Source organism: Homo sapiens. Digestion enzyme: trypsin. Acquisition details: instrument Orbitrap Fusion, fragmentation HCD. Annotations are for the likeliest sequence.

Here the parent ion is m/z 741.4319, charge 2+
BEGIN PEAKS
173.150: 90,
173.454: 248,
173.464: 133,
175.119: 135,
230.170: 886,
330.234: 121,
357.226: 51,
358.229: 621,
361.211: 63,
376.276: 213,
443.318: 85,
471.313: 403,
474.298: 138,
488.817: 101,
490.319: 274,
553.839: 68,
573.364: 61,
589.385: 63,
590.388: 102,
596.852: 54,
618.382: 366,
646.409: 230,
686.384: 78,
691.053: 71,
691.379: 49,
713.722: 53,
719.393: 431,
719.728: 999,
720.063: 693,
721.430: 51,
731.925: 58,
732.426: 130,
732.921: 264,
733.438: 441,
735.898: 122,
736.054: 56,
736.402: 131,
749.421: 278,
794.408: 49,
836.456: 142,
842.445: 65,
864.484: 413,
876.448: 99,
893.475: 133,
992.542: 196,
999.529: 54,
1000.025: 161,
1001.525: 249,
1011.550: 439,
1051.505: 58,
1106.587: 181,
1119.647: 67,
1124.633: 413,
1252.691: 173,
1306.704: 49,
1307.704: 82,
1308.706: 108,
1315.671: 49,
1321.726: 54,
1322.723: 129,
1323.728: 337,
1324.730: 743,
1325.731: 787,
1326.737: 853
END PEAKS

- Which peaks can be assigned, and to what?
  y1 +K(+229.16) 376.28; y2 +N 490.32; y3 +V 589.39; y4 +G 646.41; y5 +S 733.44; y6 +M 864.48; y7 +F 1011.55; y8 +L 1124.63; b1 +(+229.16)-Q 358.23; b2 +L 471.31; b3 +F 618.38; b4 +M 749.42; b5 +S 836.46; b6 +G 893.48; b7 +V 992.54; b8 +N 1106.59; b6-NH3 876.45; a1 330.23; a2 443.32; a3 590.39; a4 721.43; p-H2O^2 732.43; p-NH3^2 732.92; tag ion 230.17

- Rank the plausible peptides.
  {"(+229.16)-QLFMSGVNK(+229.16)": "very high"}

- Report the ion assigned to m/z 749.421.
  m/z 749.421 represents b4, namely the first 4 residues (QLFM), charge 1+.

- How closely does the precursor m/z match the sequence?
  The theoretical value, m/z 741.4312, yields a relative error of +1.0 ppm.

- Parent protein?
  ADP/ATP translocase 4 (SLC25A31, Q9H0C2), residues 109 to 117.